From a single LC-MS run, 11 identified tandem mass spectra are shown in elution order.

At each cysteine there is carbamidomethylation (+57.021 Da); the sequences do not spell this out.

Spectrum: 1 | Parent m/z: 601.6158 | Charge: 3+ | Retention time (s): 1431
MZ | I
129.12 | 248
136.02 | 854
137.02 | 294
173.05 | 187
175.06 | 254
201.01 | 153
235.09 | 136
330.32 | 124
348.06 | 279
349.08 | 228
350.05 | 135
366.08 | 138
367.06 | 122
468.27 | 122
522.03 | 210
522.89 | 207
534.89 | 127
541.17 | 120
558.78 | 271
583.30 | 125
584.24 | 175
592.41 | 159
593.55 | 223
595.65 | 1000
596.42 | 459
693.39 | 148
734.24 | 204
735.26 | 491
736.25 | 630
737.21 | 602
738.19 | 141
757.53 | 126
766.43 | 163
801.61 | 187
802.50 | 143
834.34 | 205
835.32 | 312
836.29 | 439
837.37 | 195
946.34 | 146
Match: EAAEEAEREEEQARR
Probability: 0.90
Competing matches: none
Modifications: none
Elemental formula: C70H115N25O31
Organism: Exaiptasia diaphana
Peak labels:
173.05  a2
175.06  y1
201.01  b2
330.32  y5(2+)
366.08  b7(2+)
558.78  y14(3+)
583.30  b6-H2O
595.65  p-H2O(3+)
757.53  y12-H2O(2+)
766.43  y12(2+)

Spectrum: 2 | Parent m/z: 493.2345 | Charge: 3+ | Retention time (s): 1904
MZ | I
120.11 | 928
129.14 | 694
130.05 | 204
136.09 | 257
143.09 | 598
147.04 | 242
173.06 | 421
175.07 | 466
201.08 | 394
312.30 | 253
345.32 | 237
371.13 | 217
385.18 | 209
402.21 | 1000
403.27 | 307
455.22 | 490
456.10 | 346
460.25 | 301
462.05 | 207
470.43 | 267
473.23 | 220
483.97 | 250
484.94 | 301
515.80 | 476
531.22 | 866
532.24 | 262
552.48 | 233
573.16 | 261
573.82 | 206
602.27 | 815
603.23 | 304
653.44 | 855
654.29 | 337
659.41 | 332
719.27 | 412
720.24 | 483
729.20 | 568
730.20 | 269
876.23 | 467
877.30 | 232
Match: KGNCPDGFAEGGIR
Probability: 0.99
Competing matches: none
Modifications: only the fixed ones
Elemental formula: C61H96N20O21S
Peak labels:
120.11  imm. F
173.06  y3(2+)
175.07  y1
345.32  y3
385.18  y4-NH3
402.21  y4
403.27  y4 iso1
460.25  b4
531.22  y5
532.24  y5 iso1
602.27  y6
603.23  y6 iso1
729.20  b7
730.20  b7 iso1
876.23  b8
877.30  b8 iso1

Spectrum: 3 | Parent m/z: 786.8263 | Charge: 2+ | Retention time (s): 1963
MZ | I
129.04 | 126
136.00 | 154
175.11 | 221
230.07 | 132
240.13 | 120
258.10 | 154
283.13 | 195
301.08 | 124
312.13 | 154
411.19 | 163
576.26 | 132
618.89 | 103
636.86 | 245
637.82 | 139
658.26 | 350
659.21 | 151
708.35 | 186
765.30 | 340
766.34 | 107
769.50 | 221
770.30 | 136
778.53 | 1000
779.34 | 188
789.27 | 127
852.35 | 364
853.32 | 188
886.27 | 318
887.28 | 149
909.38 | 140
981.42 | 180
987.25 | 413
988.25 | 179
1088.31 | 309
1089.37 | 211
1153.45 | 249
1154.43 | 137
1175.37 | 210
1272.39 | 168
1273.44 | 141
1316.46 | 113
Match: EGNPSTTVEYCCR
Probability: 0.99
Competing matches: none
Modifications: only the fixed ones
Elemental formula: C62H97N19O25S2
Peak labels:
136.00  imm. Y
175.11  y1
283.13  b3-H2O
301.08  b3
636.86  y10(2+)
658.26  y4
659.21  y4 iso1
778.53  p-NH3(2+)
886.27  y6
887.28  y6 iso1
987.25  y7
988.25  y7 iso1
1088.31  y8
1089.37  y8 iso1
1175.37  y9
1272.39  y10
1273.44  y10 iso1

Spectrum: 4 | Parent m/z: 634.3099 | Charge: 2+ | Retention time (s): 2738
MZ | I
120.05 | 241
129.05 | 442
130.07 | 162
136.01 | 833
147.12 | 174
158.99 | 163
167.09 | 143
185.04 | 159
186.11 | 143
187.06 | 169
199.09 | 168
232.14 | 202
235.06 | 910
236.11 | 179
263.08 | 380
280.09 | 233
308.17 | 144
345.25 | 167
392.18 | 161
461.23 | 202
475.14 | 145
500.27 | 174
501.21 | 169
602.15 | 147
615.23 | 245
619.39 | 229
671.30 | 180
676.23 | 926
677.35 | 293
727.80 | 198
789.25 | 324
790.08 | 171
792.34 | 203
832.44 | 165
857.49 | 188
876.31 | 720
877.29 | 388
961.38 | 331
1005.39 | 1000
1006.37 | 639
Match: VYESLGNCLGR
Probability: 0.99
Competing matches: none
Modifications: only the fixed ones
Elemental formula: C53H86N16O18S
Organism: Exaiptasia diaphana
Peak labels:
136.01  imm. Y
232.14  y2
235.06  a2
263.08  b2
345.25  y3
392.18  b3
461.23  b4-H2O
602.15  y5-NH3
676.23  y6
677.35  y6 iso1
789.25  y7
790.08  y7 iso1
876.31  y8
877.29  y8 iso1
1005.39  y9
1006.37  y9 iso1

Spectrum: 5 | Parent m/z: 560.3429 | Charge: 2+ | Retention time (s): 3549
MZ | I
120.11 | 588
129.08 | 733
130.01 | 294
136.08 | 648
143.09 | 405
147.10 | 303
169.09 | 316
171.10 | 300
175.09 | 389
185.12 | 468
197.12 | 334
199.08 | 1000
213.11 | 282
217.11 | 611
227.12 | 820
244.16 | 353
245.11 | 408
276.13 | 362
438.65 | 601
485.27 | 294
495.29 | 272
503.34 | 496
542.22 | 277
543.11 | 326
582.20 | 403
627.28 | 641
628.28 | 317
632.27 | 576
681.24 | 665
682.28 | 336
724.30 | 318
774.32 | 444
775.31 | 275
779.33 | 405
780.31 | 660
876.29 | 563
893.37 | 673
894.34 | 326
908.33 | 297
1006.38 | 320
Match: LLIVVSGAYGK
Probability: 0.99
Competing matches: none
Modifications: none
Elemental formula: C53H90N12O14
Organism: Exaiptasia diaphana
Peak labels:
129.08  y1-H2O
136.08  imm. Y
147.10  y1
199.08  a2
227.12  b2
495.29  y5
582.20  y6
681.24  y7
780.31  y8
893.37  y9
894.34  y9 iso1
1006.38  y10

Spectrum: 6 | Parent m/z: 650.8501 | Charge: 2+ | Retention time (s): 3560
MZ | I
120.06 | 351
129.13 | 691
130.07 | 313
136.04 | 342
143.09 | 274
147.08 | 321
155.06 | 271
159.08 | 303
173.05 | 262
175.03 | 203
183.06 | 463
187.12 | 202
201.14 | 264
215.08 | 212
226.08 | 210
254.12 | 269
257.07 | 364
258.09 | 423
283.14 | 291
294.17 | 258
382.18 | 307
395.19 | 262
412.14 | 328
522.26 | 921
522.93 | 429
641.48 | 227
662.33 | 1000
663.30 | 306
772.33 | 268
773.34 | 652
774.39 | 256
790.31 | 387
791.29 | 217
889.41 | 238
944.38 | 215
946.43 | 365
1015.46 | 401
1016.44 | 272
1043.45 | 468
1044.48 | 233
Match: [Acetyl]-SAGPGVQPVATFK
Probability: 0.99
Competing matches: none
Modifications: acetylation on the N-terminus
Elemental formula: C59H93N15O18
Organism: Exaiptasia diaphana
Peak labels:
120.06  imm. F
129.13  y1-H2O
147.08  y1
173.05  a2
183.06  b2-H2O
201.14  b2
258.09  b3
294.17  y2
395.19  y3
412.14  b5
522.26  y10(2+)
662.33  y6
663.30  y6 iso1
772.33  y7-H2O
790.31  y7
791.29  y7 iso1
889.41  y8 or b10-NH3
946.43  y9
1043.45  y10
1044.48  y10 iso1

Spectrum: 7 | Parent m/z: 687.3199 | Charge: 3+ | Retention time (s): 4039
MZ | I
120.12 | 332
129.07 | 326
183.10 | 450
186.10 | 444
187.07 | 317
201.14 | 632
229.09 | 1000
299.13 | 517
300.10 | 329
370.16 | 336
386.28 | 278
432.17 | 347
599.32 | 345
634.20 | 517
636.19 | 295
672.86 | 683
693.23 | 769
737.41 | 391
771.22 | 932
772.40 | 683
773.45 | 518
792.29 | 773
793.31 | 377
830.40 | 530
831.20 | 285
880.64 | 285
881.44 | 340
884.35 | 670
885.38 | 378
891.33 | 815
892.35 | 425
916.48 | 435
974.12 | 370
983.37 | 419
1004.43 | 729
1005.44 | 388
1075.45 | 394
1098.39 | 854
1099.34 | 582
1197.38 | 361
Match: LDATDAEFVDVIHSDCPR
Probability: 0.99
Competing matches: none
Modifications: only the fixed ones
Elemental formula: C87H134N24O32S
Peak labels:
120.12  imm. F
229.09  b2
386.28  y6(2+)
432.17  y3
599.32  y10(2+)
634.20  y5
636.19  b12-H2O(2+)
672.86  y11(2+)
737.41  y12(2+)
771.22  y6
830.40  y14(2+)
880.64  y15(2+)
884.35  y7
885.38  y7 iso1
916.48  y16(2+)
974.12  y17(2+)
983.37  y8
1098.39  y9
1099.34  y9 iso1
1197.38  y10

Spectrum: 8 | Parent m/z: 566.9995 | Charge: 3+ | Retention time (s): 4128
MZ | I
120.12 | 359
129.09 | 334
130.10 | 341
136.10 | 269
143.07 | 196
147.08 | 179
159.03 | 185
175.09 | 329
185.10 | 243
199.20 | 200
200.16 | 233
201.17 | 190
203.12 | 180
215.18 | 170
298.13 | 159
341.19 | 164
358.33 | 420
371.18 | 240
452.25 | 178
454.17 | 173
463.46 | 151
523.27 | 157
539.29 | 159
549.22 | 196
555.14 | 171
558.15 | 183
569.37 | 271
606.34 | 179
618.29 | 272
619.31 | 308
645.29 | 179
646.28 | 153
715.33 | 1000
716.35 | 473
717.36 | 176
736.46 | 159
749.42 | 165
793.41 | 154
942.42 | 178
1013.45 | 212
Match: TTLEQIANLPPVFKK
Probability: 0.90
Competing matches: none
Modifications: none
Elemental formula: C79H131N19O22
Organism: Exaiptasia diaphana
Peak labels:
120.12  imm. F
129.09  y1-H2O
130.10  y1-NH3
147.08  y1
175.09  a2
185.10  b2-H2O
203.12  b2
298.13  b3-H2O
358.33  y6(2+)
555.14  b5-H2O
618.29  y5
715.33  y6
716.35  y6 iso1
749.42  y13(2+)
942.42  y8
1013.45  y9

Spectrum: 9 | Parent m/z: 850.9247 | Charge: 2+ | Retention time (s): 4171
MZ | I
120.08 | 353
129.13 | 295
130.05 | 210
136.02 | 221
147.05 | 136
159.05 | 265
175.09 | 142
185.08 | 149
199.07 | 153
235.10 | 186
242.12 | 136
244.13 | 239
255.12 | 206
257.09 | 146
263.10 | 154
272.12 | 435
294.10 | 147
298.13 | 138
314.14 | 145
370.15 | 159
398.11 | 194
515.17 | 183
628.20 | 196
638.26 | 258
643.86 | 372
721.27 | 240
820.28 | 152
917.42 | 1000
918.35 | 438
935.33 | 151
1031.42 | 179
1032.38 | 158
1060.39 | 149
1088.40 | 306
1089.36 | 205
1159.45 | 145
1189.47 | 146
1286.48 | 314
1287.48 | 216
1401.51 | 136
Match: WLDPTGNPVSTFNPR
Probability: 0.99
Competing matches: none
Modifications: none
Elemental formula: C77H113N21O23
Organism: Exaiptasia diaphana
Peak labels:
120.08  imm. F
175.09  y1
255.12  y2-NH3
272.12  y2 or a2
398.11  b3-NH3
515.17  y4-H2O
643.86  y12(2+)
721.27  y6
820.28  y7
917.42  y8
918.35  y8 iso1
1031.42  y9
1088.40  y10
1089.36  y10 iso1
1189.47  y11
1286.48  y12
1287.48  y12 iso1
1401.51  y13

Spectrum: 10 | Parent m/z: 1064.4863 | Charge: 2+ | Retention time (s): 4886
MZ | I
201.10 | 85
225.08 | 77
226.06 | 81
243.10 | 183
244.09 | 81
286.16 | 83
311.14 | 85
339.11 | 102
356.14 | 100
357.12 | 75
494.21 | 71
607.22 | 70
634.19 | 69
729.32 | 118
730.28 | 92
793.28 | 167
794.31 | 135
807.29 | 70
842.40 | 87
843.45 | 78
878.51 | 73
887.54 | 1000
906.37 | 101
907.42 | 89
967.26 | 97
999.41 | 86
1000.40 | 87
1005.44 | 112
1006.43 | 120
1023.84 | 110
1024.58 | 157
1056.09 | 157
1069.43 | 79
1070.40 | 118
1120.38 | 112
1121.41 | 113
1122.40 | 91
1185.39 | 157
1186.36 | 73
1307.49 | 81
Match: QNICQNWDYLGELTM[Oxidation]AR
Probability: 0.99
Competing matches: none
Modifications: oxidation on M15
Elemental formula: C90H138N26O30S2
Organism: Exaiptasia diaphana
Peak labels:
225.08  b2-H2O
226.06  b2-NH3
243.10  b2
339.11  b3-NH3
356.14  b3
494.21  y4
607.22  y5
793.28  y7
807.29  y13(2+)
906.37  y8
1000.40  y16(2+)
1069.43  y9
1307.49  a10

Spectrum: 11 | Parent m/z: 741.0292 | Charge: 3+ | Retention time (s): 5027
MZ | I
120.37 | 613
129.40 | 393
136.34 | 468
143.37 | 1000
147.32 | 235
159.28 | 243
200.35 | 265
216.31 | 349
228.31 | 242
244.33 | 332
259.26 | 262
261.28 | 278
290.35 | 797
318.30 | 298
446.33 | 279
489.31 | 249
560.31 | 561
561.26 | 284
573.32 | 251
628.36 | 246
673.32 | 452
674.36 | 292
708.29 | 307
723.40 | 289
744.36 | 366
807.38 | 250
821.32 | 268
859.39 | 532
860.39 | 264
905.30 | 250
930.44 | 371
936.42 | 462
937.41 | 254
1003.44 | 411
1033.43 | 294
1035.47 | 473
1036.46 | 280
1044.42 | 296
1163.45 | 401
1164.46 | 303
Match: NTFSEEILNENADAIADLNK
Probability: 0.99
Competing matches: none
Modifications: none
Elemental formula: C94H149N25O37
Organism: Exaiptasia diaphana
Peak labels:
261.28  y2
489.31  y4
560.31  y5
673.32  y6
708.29  b6
744.36  y7
821.32  b7
859.39  y8
860.39  y8 iso1
930.44  y9
1003.44  y18(2+)
1044.42  y10

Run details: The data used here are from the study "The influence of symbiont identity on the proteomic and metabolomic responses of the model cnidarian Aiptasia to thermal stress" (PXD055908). Taxon: Exaiptasia diaphana. The study asks how the identity of the dinoflagellate symbiont (native Breviolum minutum versus non-native Symbiodinium microadriaticum or Durusdinium trenchii) shapes the host proteome and metabolome response of the anemone Aiptasia to heat stress. Inoculated anemones were kept at control temperature or ramped to 32 °C, with 5 replicate jars per symbiont and temperature, and the host fraction was analysed. Host fraction separated from symbionts by centrifugation, freeze-dried; proteins from metabolite-extraction pellet by filter-aided prep (SDC, reduction, alkylation, trypsin), C18 desalting; nanoLC C18 gradient, Orbitrap Fusion Lumos DDA top-20 HCD, ion-trap MS2. Experimental condition: material: host tissue fraction (symbionts removed). The proteins were cleaved with trypsin. Acquisition details: instrument Orbitrap Fusion Lumos, fragmentation HCD. Expect fragment mass errors of up to 0.5 m/z.